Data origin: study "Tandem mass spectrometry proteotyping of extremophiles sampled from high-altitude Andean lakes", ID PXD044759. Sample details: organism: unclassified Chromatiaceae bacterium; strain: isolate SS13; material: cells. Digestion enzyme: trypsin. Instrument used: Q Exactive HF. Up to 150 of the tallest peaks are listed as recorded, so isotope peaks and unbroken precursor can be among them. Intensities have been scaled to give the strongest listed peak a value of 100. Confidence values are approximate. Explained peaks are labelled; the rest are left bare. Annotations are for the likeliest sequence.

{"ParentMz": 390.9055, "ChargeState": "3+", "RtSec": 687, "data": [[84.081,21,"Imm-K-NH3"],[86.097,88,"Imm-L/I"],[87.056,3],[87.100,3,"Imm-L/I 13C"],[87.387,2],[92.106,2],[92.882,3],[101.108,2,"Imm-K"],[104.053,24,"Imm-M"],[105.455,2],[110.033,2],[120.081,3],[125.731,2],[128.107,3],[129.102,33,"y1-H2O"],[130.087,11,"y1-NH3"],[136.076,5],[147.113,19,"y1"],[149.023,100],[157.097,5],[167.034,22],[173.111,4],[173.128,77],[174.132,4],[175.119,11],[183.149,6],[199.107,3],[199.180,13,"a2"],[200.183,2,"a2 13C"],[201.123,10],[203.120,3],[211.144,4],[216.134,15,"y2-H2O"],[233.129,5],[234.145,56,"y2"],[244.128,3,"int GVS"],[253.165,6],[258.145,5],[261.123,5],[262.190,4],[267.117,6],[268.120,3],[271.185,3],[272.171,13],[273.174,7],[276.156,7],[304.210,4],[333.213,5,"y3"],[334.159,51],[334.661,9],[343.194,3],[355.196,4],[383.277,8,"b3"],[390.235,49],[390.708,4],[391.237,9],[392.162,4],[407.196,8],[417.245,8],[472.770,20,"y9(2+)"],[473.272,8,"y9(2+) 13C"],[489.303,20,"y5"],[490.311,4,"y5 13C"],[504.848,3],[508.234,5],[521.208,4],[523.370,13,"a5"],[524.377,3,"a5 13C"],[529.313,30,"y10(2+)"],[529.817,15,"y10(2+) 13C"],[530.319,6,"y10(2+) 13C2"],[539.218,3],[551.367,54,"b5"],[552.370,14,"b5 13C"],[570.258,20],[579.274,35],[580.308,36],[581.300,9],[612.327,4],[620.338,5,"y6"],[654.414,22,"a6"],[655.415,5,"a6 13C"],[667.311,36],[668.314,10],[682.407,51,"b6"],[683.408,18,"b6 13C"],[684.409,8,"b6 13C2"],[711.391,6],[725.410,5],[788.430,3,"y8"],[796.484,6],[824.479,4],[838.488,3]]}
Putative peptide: LLRPAMVGVSK (prob. 99%)
Mods: none; Calculated monoisotopic mass: 1169.6954 Da; Precursor error: -0.7 ppm; Share of listed intensity explained: 47%; Cleavages seen: 8 of 10; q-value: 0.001; Neutral mass: 1169.695 Da; Order not fixed by the main ion series: P4-A5, V7-G8